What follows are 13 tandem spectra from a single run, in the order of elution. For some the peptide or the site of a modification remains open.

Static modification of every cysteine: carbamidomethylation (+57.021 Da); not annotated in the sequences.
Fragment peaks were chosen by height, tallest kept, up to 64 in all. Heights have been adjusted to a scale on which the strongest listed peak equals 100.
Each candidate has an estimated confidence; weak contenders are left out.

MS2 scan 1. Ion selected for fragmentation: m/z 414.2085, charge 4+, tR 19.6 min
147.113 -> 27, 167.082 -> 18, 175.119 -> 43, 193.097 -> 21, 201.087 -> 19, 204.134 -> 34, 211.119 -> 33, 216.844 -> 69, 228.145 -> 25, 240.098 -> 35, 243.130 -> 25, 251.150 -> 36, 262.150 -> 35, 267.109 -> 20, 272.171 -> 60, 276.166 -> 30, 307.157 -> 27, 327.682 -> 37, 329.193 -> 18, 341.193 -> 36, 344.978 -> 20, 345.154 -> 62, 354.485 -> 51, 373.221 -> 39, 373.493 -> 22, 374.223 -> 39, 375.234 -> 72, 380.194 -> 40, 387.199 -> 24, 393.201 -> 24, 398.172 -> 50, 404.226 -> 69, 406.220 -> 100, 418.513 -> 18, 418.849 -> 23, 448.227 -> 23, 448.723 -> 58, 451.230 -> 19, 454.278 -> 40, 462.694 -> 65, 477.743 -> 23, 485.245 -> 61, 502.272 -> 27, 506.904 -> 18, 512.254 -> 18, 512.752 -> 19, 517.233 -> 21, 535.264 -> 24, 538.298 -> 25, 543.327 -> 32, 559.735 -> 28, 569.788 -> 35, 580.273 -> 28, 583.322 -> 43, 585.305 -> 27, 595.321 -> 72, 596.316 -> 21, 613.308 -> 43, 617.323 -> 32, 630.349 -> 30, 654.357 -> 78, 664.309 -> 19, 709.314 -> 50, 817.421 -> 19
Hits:
1. AREQQQQMAELHGK | 0.99
Mods: none; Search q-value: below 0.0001; Precursor neutral mass: 1652.805 Da
What each peak is: y1 (147.11) | y2 (204.13) | b2-NH3 (211.12) | b2 (228.15) | b4²⁺ (243.13) | b5²⁺ (307.16) | y6²⁺ (327.68) | a3 (329.19) | y3 (341.19) | int(ELH) (380.19) | y7²⁺ (393.20) | y8-H2O²⁺ (448.23) | y8-NH3²⁺ (448.72) | int(AELH) (451.23) | y4 (454.28) | b4 (485.25) | y9-H2O²⁺ (512.25) | y9-NH3²⁺ (512.75) | y5 (583.32) | b5 (613.31) | y6 (654.36)

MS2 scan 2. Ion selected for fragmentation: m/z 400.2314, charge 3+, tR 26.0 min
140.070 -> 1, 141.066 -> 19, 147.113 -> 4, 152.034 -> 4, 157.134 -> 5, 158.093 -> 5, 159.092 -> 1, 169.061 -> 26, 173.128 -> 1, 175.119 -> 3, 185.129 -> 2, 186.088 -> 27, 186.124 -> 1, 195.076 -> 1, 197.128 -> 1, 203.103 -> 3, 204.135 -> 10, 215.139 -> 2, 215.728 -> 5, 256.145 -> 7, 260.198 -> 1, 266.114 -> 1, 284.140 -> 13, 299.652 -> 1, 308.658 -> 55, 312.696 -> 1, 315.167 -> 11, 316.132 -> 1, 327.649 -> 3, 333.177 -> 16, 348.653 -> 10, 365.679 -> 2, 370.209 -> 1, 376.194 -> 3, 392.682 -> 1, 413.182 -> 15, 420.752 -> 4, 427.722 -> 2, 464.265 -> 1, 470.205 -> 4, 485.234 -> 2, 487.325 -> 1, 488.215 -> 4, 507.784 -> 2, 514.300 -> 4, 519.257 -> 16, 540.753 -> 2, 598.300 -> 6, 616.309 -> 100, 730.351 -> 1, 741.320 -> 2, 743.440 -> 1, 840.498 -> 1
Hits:
1. ALSSPTKPIER | 0.90
Mods: none; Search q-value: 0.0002; Precursor neutral mass: 1197.672 Da
What each peak is: a2 (157.13) | y1-NH3 (158.09) | y1 (175.12) | b2 (185.13) | y5-H2O²⁺ (312.70) | y7²⁺ (420.75) | y8²⁺ (464.27) | y9²⁺ (507.78) | y4 (514.30) | y6 (743.44) | y7 (840.50)
Probable co-eluting peptide: ANPWEGK/2 at m/z 401.20, with y1 (147.11) | b2 (186.09) | y2 (204.14) | y3 (333.18) | y4 (519.26) | y5 (616.31) | y6 (730.35)

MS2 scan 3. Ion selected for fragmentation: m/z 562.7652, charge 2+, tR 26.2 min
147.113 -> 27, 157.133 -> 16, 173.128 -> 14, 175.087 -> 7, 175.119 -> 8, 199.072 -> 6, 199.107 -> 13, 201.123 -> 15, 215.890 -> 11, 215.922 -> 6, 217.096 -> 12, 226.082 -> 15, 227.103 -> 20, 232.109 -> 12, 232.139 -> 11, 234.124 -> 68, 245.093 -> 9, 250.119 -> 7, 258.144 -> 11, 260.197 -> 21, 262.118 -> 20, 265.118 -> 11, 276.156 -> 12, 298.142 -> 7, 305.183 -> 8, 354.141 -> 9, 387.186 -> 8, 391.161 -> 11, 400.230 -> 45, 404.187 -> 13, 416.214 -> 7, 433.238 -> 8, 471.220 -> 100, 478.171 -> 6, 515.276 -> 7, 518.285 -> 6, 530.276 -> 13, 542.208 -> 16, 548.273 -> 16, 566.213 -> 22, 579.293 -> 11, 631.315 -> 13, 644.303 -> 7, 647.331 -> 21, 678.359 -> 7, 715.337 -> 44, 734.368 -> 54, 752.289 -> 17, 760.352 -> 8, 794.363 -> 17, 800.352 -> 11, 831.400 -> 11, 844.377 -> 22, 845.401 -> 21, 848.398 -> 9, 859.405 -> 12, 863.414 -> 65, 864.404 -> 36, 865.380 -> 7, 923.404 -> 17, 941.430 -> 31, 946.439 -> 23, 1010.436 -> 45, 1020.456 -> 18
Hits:
1. NFESVDQSAK | 0.99
Mods: none; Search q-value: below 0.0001; Precursor neutral mass: 1123.516 Da
What each peak is: y1 (147.11) | y2-NH3 (201.12) | a2 (234.12) | b2-NH3 (245.09) | b2 (262.12) | y3 (305.18) | b3 (391.16) | y4-NH3 (416.21) | y4 (433.24) | y5 (548.27) | y6 (647.33) | y7 (734.37) | y8-H2O (845.40) | y8 (863.41)

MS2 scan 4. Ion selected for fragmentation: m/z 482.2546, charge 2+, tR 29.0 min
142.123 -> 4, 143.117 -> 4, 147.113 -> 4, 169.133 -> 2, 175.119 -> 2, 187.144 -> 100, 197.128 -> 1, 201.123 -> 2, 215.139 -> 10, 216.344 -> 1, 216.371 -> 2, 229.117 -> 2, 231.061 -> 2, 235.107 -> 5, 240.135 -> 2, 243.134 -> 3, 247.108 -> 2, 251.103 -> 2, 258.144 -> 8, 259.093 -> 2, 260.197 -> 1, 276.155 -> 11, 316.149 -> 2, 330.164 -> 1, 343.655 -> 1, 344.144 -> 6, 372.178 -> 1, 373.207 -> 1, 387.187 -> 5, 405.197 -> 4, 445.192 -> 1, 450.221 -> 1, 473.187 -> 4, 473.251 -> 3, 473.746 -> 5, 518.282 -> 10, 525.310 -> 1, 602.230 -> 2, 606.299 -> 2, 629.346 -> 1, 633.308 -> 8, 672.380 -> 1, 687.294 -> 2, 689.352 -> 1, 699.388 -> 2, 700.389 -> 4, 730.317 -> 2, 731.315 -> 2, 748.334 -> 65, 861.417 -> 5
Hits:
1. QYFHQLK | 0.90
Mods: none; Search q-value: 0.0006; Precursor neutral mass: 962.495 Da
What each peak is: y1 (147.11) | y2 (260.20) | b5-H2O²⁺ (343.66) | b5-NH3²⁺ (344.14) | p-H2O²⁺ (473.25) | p-NH3²⁺ (473.75) | y4 (525.31) | y5 (672.38) | b5-NH3 (687.29)
Probable co-eluting peptide: TIDDLEEK/2 at m/z 481.74, with b2 (215.14) | y2 (276.16) | b3 (330.16) | y3 (405.20) | b4 (445.19) | y4 (518.28) | y5 (633.31) | y6 (748.33) | y7 (861.42)

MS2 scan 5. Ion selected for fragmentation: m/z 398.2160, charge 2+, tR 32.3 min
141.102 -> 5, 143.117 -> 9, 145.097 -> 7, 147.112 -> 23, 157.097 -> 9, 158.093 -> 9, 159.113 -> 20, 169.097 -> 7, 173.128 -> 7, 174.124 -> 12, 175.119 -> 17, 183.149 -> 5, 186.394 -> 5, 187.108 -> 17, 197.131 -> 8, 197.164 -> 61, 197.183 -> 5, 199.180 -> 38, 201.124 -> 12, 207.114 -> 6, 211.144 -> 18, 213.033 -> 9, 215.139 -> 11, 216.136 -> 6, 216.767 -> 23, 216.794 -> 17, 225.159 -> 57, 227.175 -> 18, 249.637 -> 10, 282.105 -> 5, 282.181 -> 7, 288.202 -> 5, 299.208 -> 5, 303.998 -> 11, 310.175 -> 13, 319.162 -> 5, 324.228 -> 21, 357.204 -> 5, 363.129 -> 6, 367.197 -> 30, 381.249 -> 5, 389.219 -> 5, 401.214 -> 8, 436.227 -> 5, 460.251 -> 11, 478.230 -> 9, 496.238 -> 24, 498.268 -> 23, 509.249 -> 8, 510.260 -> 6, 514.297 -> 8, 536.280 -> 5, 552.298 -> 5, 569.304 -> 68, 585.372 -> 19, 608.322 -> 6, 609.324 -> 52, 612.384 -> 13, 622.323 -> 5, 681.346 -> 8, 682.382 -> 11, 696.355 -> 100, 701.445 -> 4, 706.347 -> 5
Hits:
1. VSYDAIK | 0.75
Precursor neutral mass: 794.417 Da
What each peak is: y1 (147.11) | a2 (159.11) | b2-H2O (169.10) | b2 (187.11) | y5 (609.32) | y6 (696.36)

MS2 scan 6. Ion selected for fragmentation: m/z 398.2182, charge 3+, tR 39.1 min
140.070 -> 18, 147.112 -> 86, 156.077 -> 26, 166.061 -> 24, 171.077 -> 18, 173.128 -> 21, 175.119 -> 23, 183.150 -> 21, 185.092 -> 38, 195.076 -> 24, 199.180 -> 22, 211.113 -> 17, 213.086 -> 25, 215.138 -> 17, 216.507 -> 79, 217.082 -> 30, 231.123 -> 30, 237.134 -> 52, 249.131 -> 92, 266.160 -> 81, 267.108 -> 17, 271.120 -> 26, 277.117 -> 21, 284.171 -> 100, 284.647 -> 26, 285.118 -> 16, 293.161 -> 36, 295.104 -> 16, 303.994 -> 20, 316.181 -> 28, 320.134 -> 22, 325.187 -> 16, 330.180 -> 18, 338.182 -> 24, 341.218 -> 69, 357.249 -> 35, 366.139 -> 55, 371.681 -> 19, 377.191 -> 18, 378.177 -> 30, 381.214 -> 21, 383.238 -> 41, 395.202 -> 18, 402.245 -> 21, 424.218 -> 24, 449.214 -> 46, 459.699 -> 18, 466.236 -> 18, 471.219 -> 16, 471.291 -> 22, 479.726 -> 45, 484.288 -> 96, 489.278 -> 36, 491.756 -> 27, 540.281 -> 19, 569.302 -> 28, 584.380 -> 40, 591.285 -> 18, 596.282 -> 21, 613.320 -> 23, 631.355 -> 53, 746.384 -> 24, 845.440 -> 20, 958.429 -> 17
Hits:
1. LPHENLSNLR | 0.90
Mods: none; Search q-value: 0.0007; Precursor neutral mass: 1191.633 Da
What each peak is: y1 (175.12) | a2 (183.15) | y3 (402.25) | y4 (489.28) | y8²⁺ (491.76) | y9²⁺ (540.28) | b5 (591.29) | y7 (845.44)
Probable co-eluting peptide: KHEAFETDFTVHK/4 at m/z 397.95, with y1 (147.11) | b2 (266.16) | y2 (284.17) | y3 (383.24) | b3 (395.20) | y4 (484.29) | y5 (631.36) | y6 (746.38) | b8 (958.43)

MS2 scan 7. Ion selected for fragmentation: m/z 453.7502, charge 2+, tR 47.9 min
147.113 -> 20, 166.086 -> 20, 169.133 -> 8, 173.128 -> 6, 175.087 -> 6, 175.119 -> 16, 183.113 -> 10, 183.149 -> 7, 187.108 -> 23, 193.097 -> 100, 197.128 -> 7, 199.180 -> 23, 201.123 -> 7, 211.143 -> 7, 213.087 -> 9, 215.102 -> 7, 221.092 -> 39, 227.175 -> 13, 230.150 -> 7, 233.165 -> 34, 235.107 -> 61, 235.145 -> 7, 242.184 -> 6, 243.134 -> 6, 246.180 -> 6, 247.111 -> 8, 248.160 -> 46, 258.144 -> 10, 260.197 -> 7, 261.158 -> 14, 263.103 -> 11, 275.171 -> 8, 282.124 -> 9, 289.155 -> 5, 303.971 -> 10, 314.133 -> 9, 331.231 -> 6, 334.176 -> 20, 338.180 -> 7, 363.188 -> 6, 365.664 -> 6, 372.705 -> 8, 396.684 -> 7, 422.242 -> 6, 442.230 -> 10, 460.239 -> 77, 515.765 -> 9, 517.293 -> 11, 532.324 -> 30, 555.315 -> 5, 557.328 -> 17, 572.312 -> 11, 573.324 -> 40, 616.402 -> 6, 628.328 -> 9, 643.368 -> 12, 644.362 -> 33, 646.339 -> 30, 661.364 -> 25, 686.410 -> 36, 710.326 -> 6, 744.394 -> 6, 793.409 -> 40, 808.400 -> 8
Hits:
1. IFEEIQK | 0.55
2. LFEEQLK | 0.20
Precursor neutral mass: 905.486 Da
What each peak is (top candidate): y1 (147.11) | a2 (233.17) | y2-NH3 (258.14) | b2 (261.16) | y2 (275.17) | y4 (517.29) | y5-H2O (628.33) | y5 (646.34) | y6 (793.41)

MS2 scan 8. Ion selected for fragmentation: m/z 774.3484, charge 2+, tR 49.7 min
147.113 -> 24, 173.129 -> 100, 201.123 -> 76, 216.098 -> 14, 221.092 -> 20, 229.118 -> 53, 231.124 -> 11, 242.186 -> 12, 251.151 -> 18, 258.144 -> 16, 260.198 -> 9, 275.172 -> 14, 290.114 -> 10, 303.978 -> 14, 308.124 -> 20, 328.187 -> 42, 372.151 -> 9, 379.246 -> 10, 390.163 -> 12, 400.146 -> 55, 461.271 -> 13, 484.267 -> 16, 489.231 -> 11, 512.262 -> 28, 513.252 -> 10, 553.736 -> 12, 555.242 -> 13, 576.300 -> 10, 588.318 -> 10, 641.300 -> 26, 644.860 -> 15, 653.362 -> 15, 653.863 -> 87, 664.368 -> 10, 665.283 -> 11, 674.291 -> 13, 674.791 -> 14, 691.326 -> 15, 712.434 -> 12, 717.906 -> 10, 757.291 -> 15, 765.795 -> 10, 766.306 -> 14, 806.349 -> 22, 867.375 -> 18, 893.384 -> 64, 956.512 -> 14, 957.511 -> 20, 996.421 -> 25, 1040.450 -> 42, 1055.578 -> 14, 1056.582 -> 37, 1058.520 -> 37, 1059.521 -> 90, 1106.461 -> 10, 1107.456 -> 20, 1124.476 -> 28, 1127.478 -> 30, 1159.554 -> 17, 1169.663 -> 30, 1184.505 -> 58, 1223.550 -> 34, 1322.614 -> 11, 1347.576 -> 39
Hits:
1. SIYGSFSDDDSVQK | 0.99
Mods: none; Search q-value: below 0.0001; Precursor neutral mass: 1546.682 Da
What each peak is: y1 (147.11) | a2 (173.13) | b2 (201.12) | y2-NH3 (258.14) | y2 (275.17) | int(YGS-H2O) (290.11) | int(YGS) (308.12) | y4 (461.27) | y10-H2O²⁺ (555.24) | y5 (576.30) | y12-H2O²⁺ (665.28) | y12²⁺ (674.29) | y12²⁺ 13C (674.79) | y6 (691.33) | y7 (806.35) | y8 (893.38) | y9 (1040.45) | y10 (1127.48) | y11 (1184.51) | y12 (1347.58)

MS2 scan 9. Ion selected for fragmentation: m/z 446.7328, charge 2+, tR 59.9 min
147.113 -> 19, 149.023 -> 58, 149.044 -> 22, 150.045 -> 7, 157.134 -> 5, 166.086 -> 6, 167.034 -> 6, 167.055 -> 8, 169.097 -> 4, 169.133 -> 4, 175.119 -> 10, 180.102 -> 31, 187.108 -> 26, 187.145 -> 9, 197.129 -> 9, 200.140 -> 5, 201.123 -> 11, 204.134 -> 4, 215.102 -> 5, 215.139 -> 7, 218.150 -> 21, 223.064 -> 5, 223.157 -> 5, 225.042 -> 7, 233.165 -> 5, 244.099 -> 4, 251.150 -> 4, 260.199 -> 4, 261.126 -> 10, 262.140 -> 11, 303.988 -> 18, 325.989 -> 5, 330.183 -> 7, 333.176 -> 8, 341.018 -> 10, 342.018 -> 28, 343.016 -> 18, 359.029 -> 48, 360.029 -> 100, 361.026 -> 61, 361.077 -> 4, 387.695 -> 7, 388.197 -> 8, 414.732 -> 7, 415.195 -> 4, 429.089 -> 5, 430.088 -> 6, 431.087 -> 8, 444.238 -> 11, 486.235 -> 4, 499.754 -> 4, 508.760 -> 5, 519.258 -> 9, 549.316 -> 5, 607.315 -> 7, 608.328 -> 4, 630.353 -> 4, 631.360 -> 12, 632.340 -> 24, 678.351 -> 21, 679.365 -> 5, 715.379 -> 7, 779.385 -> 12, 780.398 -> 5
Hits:
1. LM(+15.99)LWDAK | 0.90
Mods: oxidation on M2; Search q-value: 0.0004; Precursor neutral mass: 891.451 Da
What each peak is: y1 (147.11) | b2-CH4SO (197.13) | y2-H2O (200.14) | y2-NH3 (201.12) | y2 (218.15) | b2 (261.13) | y3 (333.18) | p-CH4SO²⁺ (414.73) | y4 (519.26) | y5 (632.34) | y6-CH4SO (715.38)

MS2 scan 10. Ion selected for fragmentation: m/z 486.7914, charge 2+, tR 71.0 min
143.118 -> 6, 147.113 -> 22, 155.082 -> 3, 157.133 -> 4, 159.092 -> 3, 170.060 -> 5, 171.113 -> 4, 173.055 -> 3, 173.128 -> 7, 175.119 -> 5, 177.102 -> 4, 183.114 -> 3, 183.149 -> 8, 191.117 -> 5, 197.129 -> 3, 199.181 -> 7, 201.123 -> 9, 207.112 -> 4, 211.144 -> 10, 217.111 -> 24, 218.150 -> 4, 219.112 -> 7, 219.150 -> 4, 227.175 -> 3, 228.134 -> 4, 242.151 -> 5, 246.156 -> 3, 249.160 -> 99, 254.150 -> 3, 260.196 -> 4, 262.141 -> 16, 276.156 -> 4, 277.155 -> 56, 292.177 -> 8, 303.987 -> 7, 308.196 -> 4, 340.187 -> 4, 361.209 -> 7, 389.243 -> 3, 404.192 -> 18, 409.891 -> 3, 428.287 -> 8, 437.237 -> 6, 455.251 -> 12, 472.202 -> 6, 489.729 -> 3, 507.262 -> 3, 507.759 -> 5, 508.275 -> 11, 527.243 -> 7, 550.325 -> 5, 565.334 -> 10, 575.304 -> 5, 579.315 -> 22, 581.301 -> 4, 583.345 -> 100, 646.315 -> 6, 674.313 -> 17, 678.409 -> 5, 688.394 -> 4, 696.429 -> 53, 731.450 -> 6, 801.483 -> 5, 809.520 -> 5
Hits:
1. YLLPPLEK | 0.99
Mods: none; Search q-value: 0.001; Precursor neutral mass: 971.568 Da
What each peak is: y1 (147.11) | int(LP-CO) (183.15) | int(LL-CO) (199.18) | int(LP) (211.14) | int(LL) (227.18) | a2 (249.16) | y2 (276.16) | b2 (277.16) | y5²⁺ (292.18) | int(LPP) (308.20) | int(PLE) (340.19) | y3 (389.24) | int(PPLE) (437.24) | y5-H2O (565.33) | y5 (583.35) | y6 (696.43) | y7 (809.52)

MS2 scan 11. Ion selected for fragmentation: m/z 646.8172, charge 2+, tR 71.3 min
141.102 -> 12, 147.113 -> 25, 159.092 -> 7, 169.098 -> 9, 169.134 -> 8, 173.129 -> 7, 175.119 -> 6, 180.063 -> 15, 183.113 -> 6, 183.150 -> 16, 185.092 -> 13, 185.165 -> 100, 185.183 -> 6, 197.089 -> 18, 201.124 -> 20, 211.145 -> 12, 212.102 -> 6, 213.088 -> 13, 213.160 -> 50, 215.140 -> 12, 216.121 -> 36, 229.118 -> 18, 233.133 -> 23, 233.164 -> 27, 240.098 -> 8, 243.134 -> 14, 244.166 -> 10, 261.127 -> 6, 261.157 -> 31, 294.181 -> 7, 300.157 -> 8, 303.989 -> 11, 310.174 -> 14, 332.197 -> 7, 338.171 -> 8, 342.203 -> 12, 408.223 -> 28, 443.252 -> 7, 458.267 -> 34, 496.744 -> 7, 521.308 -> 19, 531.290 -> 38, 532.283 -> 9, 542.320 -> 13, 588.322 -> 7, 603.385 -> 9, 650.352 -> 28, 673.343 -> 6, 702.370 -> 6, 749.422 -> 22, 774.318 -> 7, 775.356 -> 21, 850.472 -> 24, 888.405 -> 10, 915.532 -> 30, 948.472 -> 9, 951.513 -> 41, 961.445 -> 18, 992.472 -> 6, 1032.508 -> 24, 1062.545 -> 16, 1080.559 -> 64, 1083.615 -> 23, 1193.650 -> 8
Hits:
1. LFAWEDPTGTR | 0.90
Mods: none; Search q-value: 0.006; Precursor neutral mass: 1291.620 Da
What each peak is: immonium W (159.09) | y1 (175.12) | a2 (233.16) | b2 (261.16) | b3 (332.20) | y5 (531.29) | y7 (775.36) | y8 (961.45)
Probable co-eluting peptide: VLETTVEIFNK/2 at m/z 646.86, with y1 (147.11) | b2 (213.16) | b3 (342.20) | y3 (408.22) | b4 (443.25) | y4 (521.31) | y5 (650.35) | y6 (749.42) | y7 (850.47) | y8 (951.51) | y9 (1080.56) | y10 (1193.65)

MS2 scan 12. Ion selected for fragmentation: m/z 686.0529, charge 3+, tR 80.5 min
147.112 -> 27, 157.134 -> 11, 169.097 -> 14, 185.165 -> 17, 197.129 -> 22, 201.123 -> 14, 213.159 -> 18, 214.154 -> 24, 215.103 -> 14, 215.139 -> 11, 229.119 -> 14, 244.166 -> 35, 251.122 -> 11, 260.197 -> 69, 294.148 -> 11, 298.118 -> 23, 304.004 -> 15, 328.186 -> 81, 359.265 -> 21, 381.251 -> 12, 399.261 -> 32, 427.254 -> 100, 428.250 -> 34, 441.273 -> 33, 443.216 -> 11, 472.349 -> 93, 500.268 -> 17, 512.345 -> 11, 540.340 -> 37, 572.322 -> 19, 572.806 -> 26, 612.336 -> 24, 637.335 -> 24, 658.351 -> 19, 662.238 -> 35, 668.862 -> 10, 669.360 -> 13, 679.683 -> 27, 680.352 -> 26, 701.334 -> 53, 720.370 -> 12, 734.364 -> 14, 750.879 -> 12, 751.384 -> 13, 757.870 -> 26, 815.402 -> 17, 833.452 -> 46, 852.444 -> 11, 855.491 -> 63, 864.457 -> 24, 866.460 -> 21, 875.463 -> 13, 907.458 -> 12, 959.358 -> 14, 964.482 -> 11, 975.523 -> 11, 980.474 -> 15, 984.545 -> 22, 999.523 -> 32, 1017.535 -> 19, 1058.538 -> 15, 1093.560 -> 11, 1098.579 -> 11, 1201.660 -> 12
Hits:
1. VGSHPELLPSIAPSQSLVPK | 0.90
Mods: none; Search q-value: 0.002; Precursor neutral mass: 2055.137 Da
What each peak is: y1 (147.11) | y2 (244.17) | y8²⁺ (428.25) | b10-H2O²⁺ (500.27) | b7 (720.37) | b8 (833.45) | y8 (855.49) | b10-H2O (999.52) | b10 (1017.54) | b12 (1201.66)

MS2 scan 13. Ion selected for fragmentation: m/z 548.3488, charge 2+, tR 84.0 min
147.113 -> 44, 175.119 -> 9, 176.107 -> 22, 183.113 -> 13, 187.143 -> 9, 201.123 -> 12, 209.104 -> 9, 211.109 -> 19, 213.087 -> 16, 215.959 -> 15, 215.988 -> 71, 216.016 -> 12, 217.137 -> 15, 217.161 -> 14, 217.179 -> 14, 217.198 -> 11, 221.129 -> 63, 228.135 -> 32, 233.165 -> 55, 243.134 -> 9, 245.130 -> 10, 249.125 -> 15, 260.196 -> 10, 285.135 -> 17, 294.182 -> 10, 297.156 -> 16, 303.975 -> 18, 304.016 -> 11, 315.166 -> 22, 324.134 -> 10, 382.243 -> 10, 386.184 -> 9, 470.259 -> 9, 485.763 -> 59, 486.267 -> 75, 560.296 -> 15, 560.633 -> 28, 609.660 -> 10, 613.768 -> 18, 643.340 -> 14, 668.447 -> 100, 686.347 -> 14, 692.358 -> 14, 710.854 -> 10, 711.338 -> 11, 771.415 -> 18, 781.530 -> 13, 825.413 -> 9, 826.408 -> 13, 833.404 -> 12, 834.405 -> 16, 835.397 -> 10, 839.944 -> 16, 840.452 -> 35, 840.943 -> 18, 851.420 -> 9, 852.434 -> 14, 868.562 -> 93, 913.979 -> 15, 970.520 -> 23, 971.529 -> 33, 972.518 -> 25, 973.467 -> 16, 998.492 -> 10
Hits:
1. VQSLPLLLGR | 0.90
Mods: none; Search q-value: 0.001; Precursor neutral mass: 1094.683 Da
What each peak is: y1 (175.12) | b2-NH3 (211.11) | b2 (228.14) | b3-H2O (297.16) | b3 (315.17) | y6 (668.45) | y7 (781.53) | y8 (868.56)

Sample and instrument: Taxon: Bos taurus. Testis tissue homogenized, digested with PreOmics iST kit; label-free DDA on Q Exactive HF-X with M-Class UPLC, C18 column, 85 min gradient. The sample: material: testes parenchyma. The proteins had been digested by trypsin. How were the ions fragmented? By HCD.